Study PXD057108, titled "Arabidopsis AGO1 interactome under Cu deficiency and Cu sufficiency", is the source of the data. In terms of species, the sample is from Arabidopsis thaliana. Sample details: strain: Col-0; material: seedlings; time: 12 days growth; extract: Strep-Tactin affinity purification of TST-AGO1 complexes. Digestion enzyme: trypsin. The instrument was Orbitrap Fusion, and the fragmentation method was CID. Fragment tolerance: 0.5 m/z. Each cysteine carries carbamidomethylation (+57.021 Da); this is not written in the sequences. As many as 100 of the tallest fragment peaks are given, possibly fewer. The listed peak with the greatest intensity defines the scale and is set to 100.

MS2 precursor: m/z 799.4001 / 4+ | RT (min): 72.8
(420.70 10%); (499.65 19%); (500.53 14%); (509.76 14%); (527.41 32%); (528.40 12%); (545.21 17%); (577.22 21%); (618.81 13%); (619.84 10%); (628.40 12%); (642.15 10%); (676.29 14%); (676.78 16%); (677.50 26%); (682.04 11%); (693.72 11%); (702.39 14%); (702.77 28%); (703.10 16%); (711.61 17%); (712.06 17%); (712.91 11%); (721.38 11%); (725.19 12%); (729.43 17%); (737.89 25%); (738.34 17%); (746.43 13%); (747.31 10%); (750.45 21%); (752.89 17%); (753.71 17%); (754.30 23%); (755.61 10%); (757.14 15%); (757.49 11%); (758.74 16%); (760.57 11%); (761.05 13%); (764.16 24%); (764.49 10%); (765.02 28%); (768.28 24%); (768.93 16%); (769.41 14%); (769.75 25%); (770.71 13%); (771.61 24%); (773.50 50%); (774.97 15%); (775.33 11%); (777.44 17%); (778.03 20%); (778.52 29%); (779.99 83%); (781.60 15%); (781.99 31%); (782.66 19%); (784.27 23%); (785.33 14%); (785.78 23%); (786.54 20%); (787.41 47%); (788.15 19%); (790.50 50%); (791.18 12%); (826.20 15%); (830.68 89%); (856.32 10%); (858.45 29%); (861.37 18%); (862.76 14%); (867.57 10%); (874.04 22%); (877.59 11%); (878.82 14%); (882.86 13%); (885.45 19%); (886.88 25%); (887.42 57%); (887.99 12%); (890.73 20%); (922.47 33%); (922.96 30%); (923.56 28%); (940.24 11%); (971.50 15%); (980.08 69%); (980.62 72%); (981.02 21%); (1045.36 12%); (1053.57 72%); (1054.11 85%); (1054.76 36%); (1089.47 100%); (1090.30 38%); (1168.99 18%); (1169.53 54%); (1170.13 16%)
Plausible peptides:
#1 RVTAVTTECAFDALNAASLLEREVEDASR - 99%
Formula: C133H220N40O49S
Theoretical neutral mass: 3193.5674 Da
Explained intensity: 28%
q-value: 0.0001
Order taken from the database: R1-V5, C9-F11, A13-L14, A16-E23, E25-R29
Ion assignments: 527.41 is b5; 528.40 is b5 13C; 577.22 is y5; 628.40 is b6; 676.29 is y6; 729.43 is b7; 773.50 is y14²⁺; 779.99 is y21³⁺; 830.68 is y15²⁺; 858.45 is b8; 887.42 is y16²⁺ or b17-H2O²⁺; 922.47 is y17²⁺; 980.08 is y18²⁺; 1089.47 is b10 or y20²⁺; 1169.53 is y21²⁺